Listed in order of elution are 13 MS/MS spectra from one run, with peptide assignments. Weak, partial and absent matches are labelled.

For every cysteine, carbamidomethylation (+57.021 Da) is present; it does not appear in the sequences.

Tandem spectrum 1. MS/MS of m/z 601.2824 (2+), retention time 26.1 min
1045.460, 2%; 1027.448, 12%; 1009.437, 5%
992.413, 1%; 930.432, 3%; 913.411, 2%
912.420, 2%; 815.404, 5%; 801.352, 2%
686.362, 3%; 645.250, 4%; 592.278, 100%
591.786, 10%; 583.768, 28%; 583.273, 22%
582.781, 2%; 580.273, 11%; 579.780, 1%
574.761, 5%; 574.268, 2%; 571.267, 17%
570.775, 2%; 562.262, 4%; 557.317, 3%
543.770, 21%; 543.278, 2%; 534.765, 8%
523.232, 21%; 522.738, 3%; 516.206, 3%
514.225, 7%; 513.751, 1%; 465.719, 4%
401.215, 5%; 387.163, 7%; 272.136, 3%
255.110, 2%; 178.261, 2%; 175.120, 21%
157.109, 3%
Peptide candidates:
1. DRDEQ[+0.9840]RPER (very high, 99%)
Precursor error: +1.6 ppm; Order taken from the database: P7-E8
Ions assigned: y1-18 at 157.109, y1 at 175.120, b2-17 at 255.110, b2 at 272.136, b3 at 387.163, y3 at 401.215, y7(2+) at 465.719, b8(2+) at 514.225, b4 at 516.206, y8-18(2+) at 534.765, y8(2+) at 543.770, y4 at 557.317, p-18(2+) at 592.278, b5 at 645.250, y5 at 686.362, b6 at 801.352, y6 at 815.404, y7-18 at 912.420, y7-17 at 913.411, y7 at 930.432, b8-18 at 1009.437, b8 at 1027.448

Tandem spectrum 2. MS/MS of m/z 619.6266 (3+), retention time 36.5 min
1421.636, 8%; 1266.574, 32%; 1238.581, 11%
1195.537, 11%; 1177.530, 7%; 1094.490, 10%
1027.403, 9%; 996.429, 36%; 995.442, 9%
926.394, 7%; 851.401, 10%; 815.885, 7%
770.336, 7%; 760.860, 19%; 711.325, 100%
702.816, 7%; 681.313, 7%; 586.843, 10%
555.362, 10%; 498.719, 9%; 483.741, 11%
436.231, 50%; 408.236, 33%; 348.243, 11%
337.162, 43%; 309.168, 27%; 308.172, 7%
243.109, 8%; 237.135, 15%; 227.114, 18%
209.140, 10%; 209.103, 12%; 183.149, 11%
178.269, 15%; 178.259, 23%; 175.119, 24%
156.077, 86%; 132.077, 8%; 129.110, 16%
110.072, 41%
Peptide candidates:
1. GAAHVPNEDAERNPATAH (high, 90%)
Precursor error: +1.0 ppm; Order taken from the database: G1-H4, P6-D9, A10-N13, P14-T16
Ions assigned: Imm-H at 110.072, y1 at 156.077, y2-18 at 209.103, HV-28 internal at 209.140, y2 at 227.114, HV internal at 237.135, AHV internal at 308.172, a4 at 309.168, b4 at 337.162, a5 at 408.236, b5 at 436.231, y9(2+) at 483.741, b13(2+) at 681.313, y13-17(2+) at 702.816, y13(2+) at 711.325, y14(2+) at 760.860, b16(2+) at 815.885, b17(2+) at 851.401, y13 at 1421.636

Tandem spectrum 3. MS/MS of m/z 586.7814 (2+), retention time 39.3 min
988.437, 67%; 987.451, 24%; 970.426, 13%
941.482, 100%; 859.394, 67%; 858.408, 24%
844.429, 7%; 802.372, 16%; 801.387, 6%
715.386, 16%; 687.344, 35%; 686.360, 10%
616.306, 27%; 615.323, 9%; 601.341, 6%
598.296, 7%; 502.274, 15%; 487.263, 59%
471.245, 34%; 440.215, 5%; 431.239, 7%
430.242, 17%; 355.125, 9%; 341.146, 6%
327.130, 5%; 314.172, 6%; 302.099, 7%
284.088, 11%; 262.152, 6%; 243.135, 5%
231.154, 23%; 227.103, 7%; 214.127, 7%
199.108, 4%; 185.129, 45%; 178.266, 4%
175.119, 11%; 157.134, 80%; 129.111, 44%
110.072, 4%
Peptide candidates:
1. ALEGDAQ[+0.9840]GPASR (very high, 98%)
Precursor error: +1.1 ppm; Order taken from the database: A1-L2, P9-A10
Ions assigned: a2 at 157.134, y1 at 175.119, b2 at 185.129, LE internal at 243.135, y2 at 262.152, EGD-18 internal at 284.088, EGD internal at 302.099, b3 at 314.172, y4 at 430.242, y5 at 487.263, y6-18 at 598.296, y6 at 616.306, y7 at 687.344, y8 at 802.372, y9 at 859.394, y10-18 at 970.426, y10 at 988.437

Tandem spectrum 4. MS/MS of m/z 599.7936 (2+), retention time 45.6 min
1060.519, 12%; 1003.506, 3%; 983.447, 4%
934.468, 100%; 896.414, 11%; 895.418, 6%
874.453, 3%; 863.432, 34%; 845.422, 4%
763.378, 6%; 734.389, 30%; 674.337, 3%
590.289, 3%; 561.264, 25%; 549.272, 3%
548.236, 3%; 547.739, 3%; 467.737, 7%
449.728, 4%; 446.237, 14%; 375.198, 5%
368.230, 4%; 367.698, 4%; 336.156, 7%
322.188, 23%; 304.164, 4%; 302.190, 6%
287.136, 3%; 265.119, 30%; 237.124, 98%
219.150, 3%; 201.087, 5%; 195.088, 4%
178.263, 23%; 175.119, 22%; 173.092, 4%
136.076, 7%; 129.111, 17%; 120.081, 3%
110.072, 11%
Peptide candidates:
1. HGETVWNAAGR at M+1 (high, 90%)
Order taken from the database: T4-V5, W6-G10
Ions assigned: Imm-H at 110.072, y1 at 175.119, b2 at 195.088, p-18(2+) at 590.289, y6 at 674.337, y8 at 874.453, y9 at 1003.506, y10 at 1060.519

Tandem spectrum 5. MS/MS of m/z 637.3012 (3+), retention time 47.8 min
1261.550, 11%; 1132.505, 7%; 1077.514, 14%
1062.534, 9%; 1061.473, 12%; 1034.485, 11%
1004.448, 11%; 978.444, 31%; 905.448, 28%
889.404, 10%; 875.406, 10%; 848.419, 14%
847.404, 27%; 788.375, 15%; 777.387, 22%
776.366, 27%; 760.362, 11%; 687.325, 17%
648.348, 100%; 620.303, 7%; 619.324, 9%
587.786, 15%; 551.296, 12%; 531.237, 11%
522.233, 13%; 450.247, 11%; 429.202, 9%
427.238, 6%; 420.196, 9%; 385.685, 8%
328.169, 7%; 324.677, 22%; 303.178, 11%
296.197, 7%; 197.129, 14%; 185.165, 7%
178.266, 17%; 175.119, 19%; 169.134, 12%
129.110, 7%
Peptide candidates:
1. RPM[+15.9949]ASQTSEGAEPTFAGR at M+1 (very high, 99%)
Order taken from the database: R1-Q6, A16-G17
Ions assigned: y1 at 175.119, y3 at 303.178, y6(2+) at 324.677, b7-18(2+) at 385.685, b8-18(2+) at 429.202, y4 at 450.247, b10-18(2+) at 522.233, b10(2+) at 531.237, y5 at 551.296, y6 at 648.348, b6 at 687.325, y7-17 at 760.362, y7 at 777.387, b7 at 788.375, y8 at 848.419, b8 at 875.406, y9 at 905.448, b9 at 1004.448, y10 at 1034.485, b10 at 1061.473, b11 at 1132.505, b12 at 1261.550

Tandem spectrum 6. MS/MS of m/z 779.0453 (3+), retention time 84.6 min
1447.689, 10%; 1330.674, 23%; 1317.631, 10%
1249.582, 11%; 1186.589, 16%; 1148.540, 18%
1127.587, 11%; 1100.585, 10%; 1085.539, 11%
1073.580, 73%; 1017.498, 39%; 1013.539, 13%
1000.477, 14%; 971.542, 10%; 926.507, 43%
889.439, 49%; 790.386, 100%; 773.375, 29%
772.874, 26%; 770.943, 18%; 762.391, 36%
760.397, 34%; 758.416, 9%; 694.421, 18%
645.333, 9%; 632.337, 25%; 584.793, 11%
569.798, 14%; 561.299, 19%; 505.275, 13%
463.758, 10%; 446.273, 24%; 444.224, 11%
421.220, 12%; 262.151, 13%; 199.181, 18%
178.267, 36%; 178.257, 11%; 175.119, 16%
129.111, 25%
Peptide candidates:
1. TYRPGSGAPPTTMQEQADALSR at M+1 (very high, 99%)
Order taken from the database: T1-R3, P4-A8, P10-T11, A19-L20
Ions assigned: y1 at 175.119, y2 at 262.151, b3 at 421.220, b9(2+) at 444.224, y4 at 446.273, y5 at 561.299, b12-18(2+) at 584.793, y6 at 632.337, y7 at 760.397, a8 at 762.391, y14(2+) at 772.874, y14(2+) iso1 at 773.375, b8 at 790.386, y8 at 889.439, y9-17 at 1000.477, y9 at 1017.498, b11 at 1085.539, y10 at 1148.540, b12 at 1186.589, y11 at 1249.582, b13 at 1317.631, y13 at 1447.689

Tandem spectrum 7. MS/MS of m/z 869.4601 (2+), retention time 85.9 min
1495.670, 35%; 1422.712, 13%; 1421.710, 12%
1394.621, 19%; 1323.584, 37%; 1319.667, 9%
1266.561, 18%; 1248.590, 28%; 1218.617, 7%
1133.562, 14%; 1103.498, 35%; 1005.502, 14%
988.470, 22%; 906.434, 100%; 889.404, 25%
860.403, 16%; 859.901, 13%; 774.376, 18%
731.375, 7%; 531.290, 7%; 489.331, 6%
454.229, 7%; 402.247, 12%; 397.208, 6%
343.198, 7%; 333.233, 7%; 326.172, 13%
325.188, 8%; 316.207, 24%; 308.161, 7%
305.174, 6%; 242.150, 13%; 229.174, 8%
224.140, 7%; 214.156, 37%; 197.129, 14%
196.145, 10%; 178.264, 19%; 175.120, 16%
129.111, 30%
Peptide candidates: unknown

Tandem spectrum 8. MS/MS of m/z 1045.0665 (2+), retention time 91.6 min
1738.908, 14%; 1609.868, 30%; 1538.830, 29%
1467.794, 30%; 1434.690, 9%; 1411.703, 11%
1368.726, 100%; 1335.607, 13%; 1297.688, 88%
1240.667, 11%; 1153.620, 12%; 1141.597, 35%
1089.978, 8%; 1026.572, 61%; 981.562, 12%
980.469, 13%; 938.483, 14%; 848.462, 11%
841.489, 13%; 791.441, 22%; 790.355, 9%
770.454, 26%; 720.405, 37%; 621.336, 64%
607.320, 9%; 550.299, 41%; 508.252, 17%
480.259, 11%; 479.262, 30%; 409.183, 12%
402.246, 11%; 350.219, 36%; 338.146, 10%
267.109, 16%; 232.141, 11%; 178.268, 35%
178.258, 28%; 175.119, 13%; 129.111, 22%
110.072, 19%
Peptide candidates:
1. IVHEAAVAGVDGQAPVTAAVGR at M+1 (very high, 99%)
Order taken from the database: I1-V2, G12-Q13, P15-A18, A19-V20
Ions assigned: Imm-H at 110.072, y1 at 175.119, y2 at 232.141, HE internal at 267.109, HEA internal at 338.146, b3 at 350.219, y4 at 402.246, HEAA internal at 409.183, b4 at 479.262, b5 at 550.299, b6 at 621.336, b7 at 720.405, y8 at 770.454, b8 at 791.441, y9 at 841.489, b9 at 848.462, y20(2+) at 938.483, y11 at 1026.572, y12 at 1141.597, y13 at 1240.667, y14 at 1297.688, y15 at 1368.726, y16 at 1467.794, y17 at 1538.830, y18 at 1609.868, y19 at 1738.908

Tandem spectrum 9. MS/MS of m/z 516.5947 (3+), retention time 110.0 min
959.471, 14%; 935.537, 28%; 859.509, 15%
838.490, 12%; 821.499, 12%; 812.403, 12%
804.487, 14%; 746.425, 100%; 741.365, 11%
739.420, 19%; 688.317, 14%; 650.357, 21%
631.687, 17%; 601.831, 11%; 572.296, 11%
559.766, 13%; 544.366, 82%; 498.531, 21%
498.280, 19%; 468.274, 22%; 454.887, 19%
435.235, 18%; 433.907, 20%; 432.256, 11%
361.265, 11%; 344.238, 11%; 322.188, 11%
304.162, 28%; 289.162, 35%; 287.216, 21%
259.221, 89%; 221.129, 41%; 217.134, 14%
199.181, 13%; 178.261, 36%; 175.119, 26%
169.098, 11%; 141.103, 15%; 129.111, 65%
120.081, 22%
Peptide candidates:
1. LAPFSTELGGHDFR at M+1 (moderate, 75%)
Ions assigned: Imm-F at 120.081, y1 at 175.119, y2 at 322.188, y12(3+) at 454.887, b5-18 at 498.280, y10(2+) at 559.766, y6 at 688.317

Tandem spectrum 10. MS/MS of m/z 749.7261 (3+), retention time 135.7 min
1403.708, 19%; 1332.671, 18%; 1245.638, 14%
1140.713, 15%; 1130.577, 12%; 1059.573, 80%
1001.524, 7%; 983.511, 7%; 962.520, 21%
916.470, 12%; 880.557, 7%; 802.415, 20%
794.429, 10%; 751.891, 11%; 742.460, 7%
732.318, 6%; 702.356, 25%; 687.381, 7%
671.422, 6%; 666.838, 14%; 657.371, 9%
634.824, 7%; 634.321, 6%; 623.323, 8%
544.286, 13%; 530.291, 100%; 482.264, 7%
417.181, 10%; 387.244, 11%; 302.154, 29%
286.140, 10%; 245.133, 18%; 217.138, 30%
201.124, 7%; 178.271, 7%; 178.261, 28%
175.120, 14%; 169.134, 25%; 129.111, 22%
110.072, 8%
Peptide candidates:
1. LMGIDITVASGEPPAHISAGGPR at M+1 (very high, 99%)
Order taken from the database: L1-M2, D5-I6, G11-E12, P14-A15, S18-P22
Ions assigned: Imm-H at 110.072, y1 at 175.120, TV internal at 201.124, a2 at 217.138, b2 at 245.133, GID internal at 286.140, b3 at 302.154, MGID internal at 417.181, y11(2+) at 530.291, y6 at 544.286, y13(2+) at 623.323, y7 at 657.371, y14(2+) at 666.838, y15(2+) at 702.356, y16(2+) at 751.891, y8 at 794.429, y17(2+) at 802.415, y19(2+) at 916.470, y10 at 962.520, y11 at 1059.573, y13 at 1245.638, y14 at 1332.671, y15 at 1403.708

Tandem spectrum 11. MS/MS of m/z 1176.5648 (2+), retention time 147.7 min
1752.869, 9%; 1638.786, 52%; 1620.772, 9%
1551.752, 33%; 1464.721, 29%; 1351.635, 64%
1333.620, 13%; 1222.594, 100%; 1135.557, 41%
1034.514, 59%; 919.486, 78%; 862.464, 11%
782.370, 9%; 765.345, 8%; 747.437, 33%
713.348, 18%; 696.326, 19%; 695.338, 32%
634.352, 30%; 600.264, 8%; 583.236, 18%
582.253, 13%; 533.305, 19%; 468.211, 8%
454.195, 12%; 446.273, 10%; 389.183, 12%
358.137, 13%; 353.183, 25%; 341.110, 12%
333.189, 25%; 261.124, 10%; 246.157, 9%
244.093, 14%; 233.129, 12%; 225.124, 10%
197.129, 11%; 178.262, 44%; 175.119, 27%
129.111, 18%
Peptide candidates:
1. ELQDNLSSLESTN[+0.9840]GDITSLSAR at M+1 (high, 90%)
Order taken from the database: E1-N5
Ions assigned: y1 at 175.119, b2-18 at 225.124, QD internal at 244.093, y2 at 246.157, y3 at 333.189, b3-18 at 353.183, QDN internal at 358.137, y4 at 446.273, b4-18 at 468.211, y5 at 533.305, b5-18 at 582.253, b5-17 at 583.236, b5 at 600.264, y6 at 634.352, b6-18 at 695.338, b6-17 at 696.326, b6 at 713.348, y7 at 747.437, b7-18 at 782.370, y8 at 862.464, y9 at 919.486, y10 at 1034.514, y11 at 1135.557, y12 at 1222.594, y13-18 at 1333.620, y13 at 1351.635, y14 at 1464.721, y15 at 1551.752, y16-18 at 1620.772, y16 at 1638.786

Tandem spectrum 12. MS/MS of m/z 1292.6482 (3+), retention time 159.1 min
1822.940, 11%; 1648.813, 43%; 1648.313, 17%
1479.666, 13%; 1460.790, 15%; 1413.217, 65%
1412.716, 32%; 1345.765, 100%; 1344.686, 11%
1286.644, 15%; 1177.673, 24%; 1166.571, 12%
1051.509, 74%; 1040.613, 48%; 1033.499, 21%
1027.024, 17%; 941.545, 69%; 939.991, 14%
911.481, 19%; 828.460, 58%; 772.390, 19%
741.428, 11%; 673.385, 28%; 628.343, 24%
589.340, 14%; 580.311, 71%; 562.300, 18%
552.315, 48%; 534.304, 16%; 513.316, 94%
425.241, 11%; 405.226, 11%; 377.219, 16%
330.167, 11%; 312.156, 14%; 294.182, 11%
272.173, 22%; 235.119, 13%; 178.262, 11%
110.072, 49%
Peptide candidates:
1. EISLHPTSGEPPVTVYDSSGPYTDPAHVISIDAGLPR at M+1 (high, 90%)
Order taken from the database: E1-S3, L4-H5, P6-E10, P11-V13, T14-D17, P21-T23, P25-A26, A33-L35, P36-R37
Ions assigned: Imm-H at 110.072, HP internal at 235.119, y2 at 272.173, PPV internal at 294.182, b3-18 at 312.156, b3 at 330.167, PAHV internal at 405.226, b4-18 at 425.241, y5 at 513.316, a5 at 552.315, b5-18 at 562.300, b5 at 580.311, y11(2+) at 589.340, y6 at 628.343, y13(2+) at 673.385, y7 at 741.428, y8 at 828.460, y17(2+) at 911.481, y18(2+) at 939.991, y9 at 941.545, y20(2+) at 1027.024, b10-18 at 1033.499, y10 at 1040.613, b10 at 1051.509, y11 at 1177.673, p-17(3+) at 1286.644, b13 at 1344.686, y13 at 1345.765, y27(2+) at 1412.716, y27(2+) iso1 at 1413.217, y14 at 1460.790, y32(2+) at 1648.313, y32(2+) iso1 at 1648.813

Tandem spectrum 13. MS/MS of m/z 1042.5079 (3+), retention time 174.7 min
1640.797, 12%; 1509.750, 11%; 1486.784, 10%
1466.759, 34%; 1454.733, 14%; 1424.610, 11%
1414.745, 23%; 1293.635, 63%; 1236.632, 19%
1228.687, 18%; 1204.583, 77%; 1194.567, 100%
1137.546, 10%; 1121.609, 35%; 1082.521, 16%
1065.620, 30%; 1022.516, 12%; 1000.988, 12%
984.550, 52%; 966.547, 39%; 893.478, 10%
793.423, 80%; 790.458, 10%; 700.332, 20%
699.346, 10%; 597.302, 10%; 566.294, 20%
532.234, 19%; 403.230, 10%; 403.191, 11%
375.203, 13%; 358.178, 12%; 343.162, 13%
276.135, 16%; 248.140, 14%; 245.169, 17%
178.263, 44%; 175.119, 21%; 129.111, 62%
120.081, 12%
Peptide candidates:
1. QFVENVPFYGFGVMCLDHPEVQSLVGR at M+1 (high, 90%)
Order taken from the database: Q1-F2, E4-V6, P7-F8, G10-V13, C15-L16, P19-G26
Ions assigned: Imm-F at 120.081, y1 at 175.119, a2 at 248.140, b2 at 276.135, VEN internal at 343.162, b3-17 at 358.178, b3 at 375.203, b6-18 at 699.346, b6-17 at 700.332, y9-18 at 966.547, y9 at 984.550, y18(2+) at 1000.988, y19(2+) at 1082.521, y10 at 1121.609, y21(2+) at 1204.583, y11 at 1236.632, y13 at 1509.750, y14 at 1640.797

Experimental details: The analysed material came from Rhizobium etli CFN 42. Conditions of this sample: strain: CFN42; material: free-living cells; setting: free-living culture; time: 6 h growth; medium: minimal medium with ammonium chloride and succinate. The enzyme used for digestion was trypsin. Fragmentation: HCD; instrument: LTQ.